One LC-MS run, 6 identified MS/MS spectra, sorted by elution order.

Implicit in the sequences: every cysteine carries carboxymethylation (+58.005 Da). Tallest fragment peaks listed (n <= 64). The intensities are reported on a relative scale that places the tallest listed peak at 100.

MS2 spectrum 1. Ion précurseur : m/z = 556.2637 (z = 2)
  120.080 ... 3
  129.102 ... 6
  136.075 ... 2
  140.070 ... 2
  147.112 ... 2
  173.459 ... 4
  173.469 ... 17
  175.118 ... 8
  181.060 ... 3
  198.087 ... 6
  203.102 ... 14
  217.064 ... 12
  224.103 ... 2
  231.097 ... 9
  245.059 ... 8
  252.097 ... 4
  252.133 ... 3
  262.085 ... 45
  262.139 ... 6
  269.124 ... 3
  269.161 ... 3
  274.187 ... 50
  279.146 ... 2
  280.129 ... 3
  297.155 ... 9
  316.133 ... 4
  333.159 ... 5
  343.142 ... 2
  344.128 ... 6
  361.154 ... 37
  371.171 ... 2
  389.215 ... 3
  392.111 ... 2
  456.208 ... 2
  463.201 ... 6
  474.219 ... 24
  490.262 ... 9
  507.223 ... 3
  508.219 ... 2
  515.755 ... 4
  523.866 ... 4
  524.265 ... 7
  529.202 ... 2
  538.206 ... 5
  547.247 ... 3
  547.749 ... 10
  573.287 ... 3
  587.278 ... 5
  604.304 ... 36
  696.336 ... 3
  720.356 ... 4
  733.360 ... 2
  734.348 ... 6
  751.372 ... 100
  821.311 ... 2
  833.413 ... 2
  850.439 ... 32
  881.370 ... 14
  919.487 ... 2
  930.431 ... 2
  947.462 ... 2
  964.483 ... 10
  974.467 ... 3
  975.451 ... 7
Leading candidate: M(+15.99)NVFNTDVR
P(correct): 99%
Other candidates: nothing close
Calculated mass: 1110.5128 Da
Error: +0.0 ppm
Interpreted peaks:
120.08 → F immonium
175.12 → y1
198.09 → b2-64
245.06 → b2-17
262.09 → b2
274.19 → y2
297.16 → b3-64
333.16 → a3
343.14 → b3-18
344.13 → b3-17
361.15 → b3
389.22 → y3
490.26 → y4
508.22 → b4
524.27 → parent-64(2+)
547.75 → parent-17(2+)
587.28 → y5-17
604.30 → y5
733.36 → y6-18
734.35 → y6-17
751.37 → y6
821.31 → b7-17
833.41 → y7-17
850.44 → y7
947.46 → y8-17
964.48 → y8

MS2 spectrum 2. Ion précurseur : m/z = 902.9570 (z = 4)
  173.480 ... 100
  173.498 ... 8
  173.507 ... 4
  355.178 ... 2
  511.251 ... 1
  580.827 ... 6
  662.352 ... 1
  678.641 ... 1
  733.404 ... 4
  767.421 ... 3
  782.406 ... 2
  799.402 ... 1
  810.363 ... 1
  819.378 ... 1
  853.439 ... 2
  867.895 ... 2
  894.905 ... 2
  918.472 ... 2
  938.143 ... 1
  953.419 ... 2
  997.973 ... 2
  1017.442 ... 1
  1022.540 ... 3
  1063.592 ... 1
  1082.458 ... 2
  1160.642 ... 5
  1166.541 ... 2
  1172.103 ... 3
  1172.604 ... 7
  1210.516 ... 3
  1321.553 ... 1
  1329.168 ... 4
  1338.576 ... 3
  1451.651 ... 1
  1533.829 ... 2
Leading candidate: AMAINAAGVGPPSEPSDPAVAGDPIYPPGPPSRPEVK
P(correct): 90%
Other candidates: nothing close
Calculated mass: 3607.7981 Da
Error: +0.2 ppm
Interpreted peaks:
580.83 → y11(2+)
662.35 → y12(2+)
767.42 → y14(2+)
799.40 → b9
853.44 → y16(2+)
918.47 → y27(3+)
1022.54 → y20(2+)
1063.59 → y10
1160.64 → y11
1172.10 → y23(2+)
1172.60 → y23(2+) isotope
1533.83 → y14

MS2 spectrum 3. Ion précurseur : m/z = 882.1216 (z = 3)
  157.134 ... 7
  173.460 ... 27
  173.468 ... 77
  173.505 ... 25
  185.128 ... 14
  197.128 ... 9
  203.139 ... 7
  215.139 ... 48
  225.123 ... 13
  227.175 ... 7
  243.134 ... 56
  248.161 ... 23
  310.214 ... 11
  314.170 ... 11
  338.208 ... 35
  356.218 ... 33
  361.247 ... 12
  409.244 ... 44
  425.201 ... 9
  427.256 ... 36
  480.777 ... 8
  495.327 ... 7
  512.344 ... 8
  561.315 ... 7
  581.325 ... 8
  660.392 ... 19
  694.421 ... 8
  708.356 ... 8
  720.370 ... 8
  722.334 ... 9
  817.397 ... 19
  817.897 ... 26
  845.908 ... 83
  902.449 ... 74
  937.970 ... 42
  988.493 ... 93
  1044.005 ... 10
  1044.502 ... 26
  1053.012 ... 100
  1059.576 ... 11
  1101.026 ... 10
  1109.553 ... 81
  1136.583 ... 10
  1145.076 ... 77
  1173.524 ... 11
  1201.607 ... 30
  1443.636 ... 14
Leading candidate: ELLALETALGGQCLDRQDVAEITK
P(correct): 99%
Other candidates: nothing close
Calculated mass: 2643.3425 Da
Error: +0.2 ppm
Interpreted peaks:
157.13 → int(LA-28)
185.13 → int(LA)
215.14 → a2
225.12 → b2-18
227.18 → int(LL)
243.13 → b2
248.16 → y2
314.17 → int(ALE)
338.21 → b3-18
356.22 → b3
361.25 → y3
409.24 → b4-18
427.26 → b4
660.39 → y6
817.40 → y14(2+)
817.90 → y14(2+) isotope
845.91 → y15(2+)
902.45 → y16(2+)
937.97 → y17(2+)
988.49 → y18(2+)
1044.01 → y19-18(2+)
1044.50 → y19-17(2+)
1053.01 → y19(2+)
1059.58 → y9
1109.55 → y20(2+)
1145.08 → y21(2+)
1201.61 → y22(2+)

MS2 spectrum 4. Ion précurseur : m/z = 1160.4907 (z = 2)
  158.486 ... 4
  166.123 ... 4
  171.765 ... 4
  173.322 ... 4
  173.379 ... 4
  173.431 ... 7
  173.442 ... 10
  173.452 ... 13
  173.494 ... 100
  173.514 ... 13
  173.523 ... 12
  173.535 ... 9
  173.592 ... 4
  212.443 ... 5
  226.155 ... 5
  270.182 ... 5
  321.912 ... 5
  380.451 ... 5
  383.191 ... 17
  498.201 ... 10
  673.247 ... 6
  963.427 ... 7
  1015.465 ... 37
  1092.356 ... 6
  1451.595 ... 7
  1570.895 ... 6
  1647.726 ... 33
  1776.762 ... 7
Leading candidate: ECPGVEPVCVDLGDWEATER
P(correct): 90%
Other candidates: nothing close
Calculated mass: 2318.9671 Da
Error: -0.1 ppm
Interpreted peaks:
383.19 → int(PGVE)
673.25 → b6
963.43 → y8
1015.47 → y18(2+)
1451.60 → y12
1647.73 → y14
1776.76 → y15

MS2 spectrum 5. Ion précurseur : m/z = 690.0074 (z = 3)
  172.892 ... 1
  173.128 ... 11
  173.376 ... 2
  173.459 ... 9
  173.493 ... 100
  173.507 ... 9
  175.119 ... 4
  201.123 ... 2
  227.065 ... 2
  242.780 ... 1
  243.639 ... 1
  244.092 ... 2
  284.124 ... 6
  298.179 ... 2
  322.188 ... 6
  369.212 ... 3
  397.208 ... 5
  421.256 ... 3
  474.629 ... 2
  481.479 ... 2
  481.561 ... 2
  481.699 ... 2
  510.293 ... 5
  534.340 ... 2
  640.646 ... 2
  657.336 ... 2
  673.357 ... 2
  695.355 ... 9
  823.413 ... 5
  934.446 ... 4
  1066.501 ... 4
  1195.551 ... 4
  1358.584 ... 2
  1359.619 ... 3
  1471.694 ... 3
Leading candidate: SLPADILYEDQQCLVFR
P(correct): 99%
Other candidates: nothing close
Calculated mass: 2066.9983 Da
Error: +1.0 ppm
Interpreted peaks:
173.13 → a2
175.12 → y1
201.12 → b2
284.12 → int(PAD)
298.18 → b3
322.19 → y2
369.21 → b4
397.21 → int(LPAD)
421.26 → y3
510.29 → int(PADIL)
534.34 → y4
673.36 → int(PADILY)
695.36 → y5
823.41 → y6
934.45 → y15(2+)
1066.50 → y8
1195.55 → y9
1471.69 → y11

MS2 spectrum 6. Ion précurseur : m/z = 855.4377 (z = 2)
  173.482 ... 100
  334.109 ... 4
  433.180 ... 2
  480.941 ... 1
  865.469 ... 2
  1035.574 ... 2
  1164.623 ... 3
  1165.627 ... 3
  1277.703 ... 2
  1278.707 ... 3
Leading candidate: ADM(+15.99)VIEAVFEELSLK
P(correct): 90%
Other candidates: nothing close
Calculated mass: 1708.8593 Da
Error: +0.9 ppm
Interpreted peaks:
334.11 → b3
433.18 → b4
865.47 → y7
1035.57 → y9
1164.62 → y10
1165.63 → y10 isotope
1277.70 → y11
1278.71 → y11 isotope

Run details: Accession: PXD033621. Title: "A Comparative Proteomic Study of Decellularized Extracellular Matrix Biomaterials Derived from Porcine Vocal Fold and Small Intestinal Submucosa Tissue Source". The sample comes from Sus scrofa. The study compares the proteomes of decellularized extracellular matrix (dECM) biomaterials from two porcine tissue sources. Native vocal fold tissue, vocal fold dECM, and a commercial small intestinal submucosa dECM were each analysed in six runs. Recorded for this sample: material: vocal fold; treatment: decellularized. Peptides were generated by digestion with trypsin. Analysis was carried out on Orbitrap Fusion.